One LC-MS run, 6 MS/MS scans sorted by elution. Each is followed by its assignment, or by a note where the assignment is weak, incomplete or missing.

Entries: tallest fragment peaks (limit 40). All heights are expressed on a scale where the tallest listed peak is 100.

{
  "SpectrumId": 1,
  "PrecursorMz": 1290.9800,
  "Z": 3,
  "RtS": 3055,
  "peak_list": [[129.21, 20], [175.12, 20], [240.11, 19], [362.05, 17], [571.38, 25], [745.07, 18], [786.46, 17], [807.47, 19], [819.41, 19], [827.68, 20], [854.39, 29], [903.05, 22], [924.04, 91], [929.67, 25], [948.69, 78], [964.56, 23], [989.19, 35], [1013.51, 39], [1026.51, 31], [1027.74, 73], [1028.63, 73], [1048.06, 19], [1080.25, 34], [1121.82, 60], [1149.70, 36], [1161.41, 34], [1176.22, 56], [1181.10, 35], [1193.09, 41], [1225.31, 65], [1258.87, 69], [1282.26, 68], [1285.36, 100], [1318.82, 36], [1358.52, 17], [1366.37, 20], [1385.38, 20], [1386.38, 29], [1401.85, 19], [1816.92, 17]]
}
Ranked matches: {"LESLQQQLQAANDARDNAQTSVTQAQQEKAELSQK selected as M+1": "uncertain, 55%"}
Observed mass: 3869.918 Da (M+1 peak)
Annotation:
y1-H2O or y2-H2O^2: 129.21
y3: 362.05
b5: 571.38
y13^2: 745.07
y7-NH3: 786.46
b7: 827.68
b17^2: 948.69
b19^2: 1048.06
y25^2: 1366.37
y26^2: 1401.85

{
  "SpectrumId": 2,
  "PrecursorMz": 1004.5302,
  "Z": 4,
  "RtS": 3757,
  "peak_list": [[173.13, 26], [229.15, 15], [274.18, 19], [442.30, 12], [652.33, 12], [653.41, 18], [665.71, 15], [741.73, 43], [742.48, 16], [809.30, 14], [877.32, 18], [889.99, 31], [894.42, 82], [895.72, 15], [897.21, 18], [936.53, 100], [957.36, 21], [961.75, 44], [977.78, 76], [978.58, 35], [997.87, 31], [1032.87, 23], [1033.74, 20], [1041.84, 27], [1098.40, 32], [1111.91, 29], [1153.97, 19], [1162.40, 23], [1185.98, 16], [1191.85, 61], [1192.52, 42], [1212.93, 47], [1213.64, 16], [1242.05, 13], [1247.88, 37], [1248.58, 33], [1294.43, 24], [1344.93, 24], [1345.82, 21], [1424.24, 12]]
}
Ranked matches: {"TATPAPSQTLISSATYTQIQPHSLIQQQQQIHLQQK selected as M+1": "outside chance, 15%", "TATPAPSQTLISSATYTQIQ[+0.9840]PHSLIQQQQQIHLQQK": "outside chance, 10%", "TATPAPSQTLISSATYTQ[+0.9840]IQPHSLIQQQQQIHLQQK": "outside chance, 10%", "TATPAPSQTLISSATYTQIQPHSLIQQ[+0.9840]QQQIHLQQK": "outside chance, 10%"}
Observed mass: 4014.092 Da (M+1 peak)
Annotation (top candidate):
b2: 173.13
b3: 274.18
b5: 442.30
y5: 653.41
y7: 894.42
y22^3: 897.21
y16^2: 977.78
y17^2: 1041.84
y18^2: 1098.40
y19^2: 1162.40
b23^2 or y31^3: 1191.85
y20^2: 1212.93
b24^2: 1248.58
y21^2: 1294.43
y22^2: 1344.93

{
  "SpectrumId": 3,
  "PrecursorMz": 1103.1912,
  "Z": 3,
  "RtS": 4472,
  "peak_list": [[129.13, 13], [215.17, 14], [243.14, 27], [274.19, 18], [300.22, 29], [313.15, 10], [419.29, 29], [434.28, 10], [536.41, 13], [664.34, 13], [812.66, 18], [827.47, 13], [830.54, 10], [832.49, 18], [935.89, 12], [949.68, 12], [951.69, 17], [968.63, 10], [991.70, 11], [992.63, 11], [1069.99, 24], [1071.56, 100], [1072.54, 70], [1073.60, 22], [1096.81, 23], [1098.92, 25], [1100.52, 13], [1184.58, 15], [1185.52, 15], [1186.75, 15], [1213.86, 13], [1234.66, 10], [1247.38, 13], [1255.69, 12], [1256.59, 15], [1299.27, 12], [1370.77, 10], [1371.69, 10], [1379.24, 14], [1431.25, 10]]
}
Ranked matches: {"IEGFPSQMTSKDASLTNQDALPFYTEGETK selected as M+2": "probable, 90%"}
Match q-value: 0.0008; From protein: Microtubule-actin cross-linking factor 1, isoforms 1/2/3/4 (Macf1, Q9QXZ0); Organism: Mus musculus; Observed mass: 3306.552 Da (M+2 peak)
Annotation:
y1-H2O: 129.13
a2: 215.17
b2: 243.14
b3: 300.22
a4: 419.29
y4: 434.28
y9^2: 536.41
y6: 664.34
y7: 827.47
b18^2: 968.63
y9: 1071.56
y9+i: 1072.54
p-H2O^3: 1096.81
y10: 1184.58
y11: 1255.69
y12: 1370.77
y12+i: 1371.69

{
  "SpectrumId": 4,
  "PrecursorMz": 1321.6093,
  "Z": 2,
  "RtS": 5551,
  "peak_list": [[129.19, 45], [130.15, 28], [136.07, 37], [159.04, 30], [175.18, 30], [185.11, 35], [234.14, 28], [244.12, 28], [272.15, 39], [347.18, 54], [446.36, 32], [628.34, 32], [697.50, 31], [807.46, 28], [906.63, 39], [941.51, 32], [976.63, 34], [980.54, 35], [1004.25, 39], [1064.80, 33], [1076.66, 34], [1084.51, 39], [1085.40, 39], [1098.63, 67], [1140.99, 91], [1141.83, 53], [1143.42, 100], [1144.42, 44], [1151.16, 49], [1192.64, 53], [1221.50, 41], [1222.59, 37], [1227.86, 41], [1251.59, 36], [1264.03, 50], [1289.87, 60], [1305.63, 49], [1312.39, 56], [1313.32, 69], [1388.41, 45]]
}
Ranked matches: {"DMDLSQYVIRGDDEEWNEVLSK selected as M+1": "probable, 85%"}
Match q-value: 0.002; From protein: RNA cytidine acetyltransferase (Nat10, Q8K224); Organism: Mus musculus; Observed mass: 2641.204 Da (M+1 peak)
Annotation:
imm. Y: 136.07
imm. W: 159.04
y2: 234.14
y3: 347.18
y4: 446.36
b12^2: 697.50
y16^2: 976.63
y8: 1004.25
b18^2: 1098.63
y19^2: 1140.99
b10: 1221.50
b10+i: 1222.59
p-H2O^2: 1312.39

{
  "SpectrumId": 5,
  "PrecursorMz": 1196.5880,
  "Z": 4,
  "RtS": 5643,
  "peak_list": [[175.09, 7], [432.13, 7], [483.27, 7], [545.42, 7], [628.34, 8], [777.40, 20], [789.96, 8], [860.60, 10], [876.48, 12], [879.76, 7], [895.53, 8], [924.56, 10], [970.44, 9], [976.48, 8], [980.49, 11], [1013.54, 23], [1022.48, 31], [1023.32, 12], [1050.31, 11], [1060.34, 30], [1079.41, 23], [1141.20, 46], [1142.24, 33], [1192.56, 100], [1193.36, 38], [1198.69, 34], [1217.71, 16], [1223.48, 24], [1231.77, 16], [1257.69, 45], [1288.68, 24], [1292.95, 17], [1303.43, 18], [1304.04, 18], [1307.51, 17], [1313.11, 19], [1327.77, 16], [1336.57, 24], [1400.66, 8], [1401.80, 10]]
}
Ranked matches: {"LFQLNREVDDLEQWIAEREVVAGSHELGQDYEHVTMLQER selected as M+1": "favoured, 70%", "LFQLN[+0.9840]REVDDLEQWIAEREVVAGSHELGQDYEHVTMLQER": "outside chance, 10%", "LFQ[+0.9840]LNREVDDLEQWIAEREVVAGSHELGQDYEHVTMLQER": "outside chance, 5%"}
From protein: Spectrin beta chain, non-erythrocytic 1 (Sptbn1, Q62261); Organism: Mus musculus; Observed mass: 4782.323 Da (M+1 peak)
Annotation (top candidate):
y1: 175.09
y3: 432.13
y4: 545.42
y6: 777.40
y7: 876.48
y23^3: 895.53
y15^2: 924.56
y8: 1013.54
b26^3: 1022.48
b27^3: 1060.34
y31^3: 1223.48
b32^3: 1257.69
y10-NH3 or y33-H2O^3: 1288.68
b22^2: 1327.77

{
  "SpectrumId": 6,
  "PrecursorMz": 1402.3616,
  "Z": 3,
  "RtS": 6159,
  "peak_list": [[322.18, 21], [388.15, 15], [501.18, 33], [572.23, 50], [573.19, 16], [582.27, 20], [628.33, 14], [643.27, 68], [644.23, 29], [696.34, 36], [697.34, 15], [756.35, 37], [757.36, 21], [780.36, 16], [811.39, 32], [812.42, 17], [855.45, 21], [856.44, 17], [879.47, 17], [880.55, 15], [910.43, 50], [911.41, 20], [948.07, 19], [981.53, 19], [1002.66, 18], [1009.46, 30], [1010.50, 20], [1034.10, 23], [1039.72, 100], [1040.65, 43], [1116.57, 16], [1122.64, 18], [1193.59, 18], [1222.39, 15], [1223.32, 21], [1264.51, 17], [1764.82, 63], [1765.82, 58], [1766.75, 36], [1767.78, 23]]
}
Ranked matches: {"LAGGN[+0.9840]DVGIFVAGIQEGTSAEQEGLQEGDQILKVNTQDFR": "outside chance, 25%", "LAGGNDVGIFVAGIQEGTSAEQEGLQEGDQ[+0.9840]ILKVNTQDFR": "outside chance, 10%", "LAGGNDVGIFVAGIQEGTSAEQEGLQ[+0.9840]EGDQILKVNTQDFR": "outside chance, 10%"}
Too few site-determining ions to place the modification firmly.
Observed mass: 4204.063 Da
Annotation (top candidate):
y2: 322.18
b7: 628.33
y6: 780.36
y7: 879.47
y33^3: 1193.59

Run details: Sample from Mus musculus. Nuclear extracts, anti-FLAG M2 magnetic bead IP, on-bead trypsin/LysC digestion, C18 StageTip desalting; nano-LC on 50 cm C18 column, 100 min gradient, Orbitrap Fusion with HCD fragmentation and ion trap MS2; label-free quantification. Sample details: strain: TX1072 female embryonic stem cell line or derived clone; material: embryonic stem cell nuclear extract; extract: anti-FLAG immunoprecipitation, on-bead digest. The protease here was trypsin. Fragmentation by HCD; spectra measured on Orbitrap Fusion. Fragment m/z values are accurate only to about 0.5.